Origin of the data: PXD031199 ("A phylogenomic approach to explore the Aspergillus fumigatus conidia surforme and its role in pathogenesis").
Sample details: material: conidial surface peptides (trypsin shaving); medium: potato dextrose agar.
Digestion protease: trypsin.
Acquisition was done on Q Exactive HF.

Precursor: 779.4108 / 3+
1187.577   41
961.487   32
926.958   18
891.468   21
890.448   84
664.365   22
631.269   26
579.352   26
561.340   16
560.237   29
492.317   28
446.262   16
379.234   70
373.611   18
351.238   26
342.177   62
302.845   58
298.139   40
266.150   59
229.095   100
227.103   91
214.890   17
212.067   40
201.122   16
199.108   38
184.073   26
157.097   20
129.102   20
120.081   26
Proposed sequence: NNLAASPPAILSPEAPEFADALK (fairly confident)
Mods: none
Chemical formula: C105H166N26O34
Monoisotopic mass: 2335.2060 Da
Share of listed intensity explained: 66%
Backbone bonds with an ion: 7 of 22
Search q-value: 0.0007
Assignments:
120.081 immonium F
129.102 y1-18
212.067 b2-17
229.095 b2
266.150 internal PPA
298.139 internal PEA
342.177 b3
379.234 internal PPAI
446.262 y4
492.317 internal PPAIL
560.237 internal PEFAD
579.352 internal PPAILS
631.269 internal PEFADA
664.365 y6
890.448 y8
961.487 y9
1187.577 y11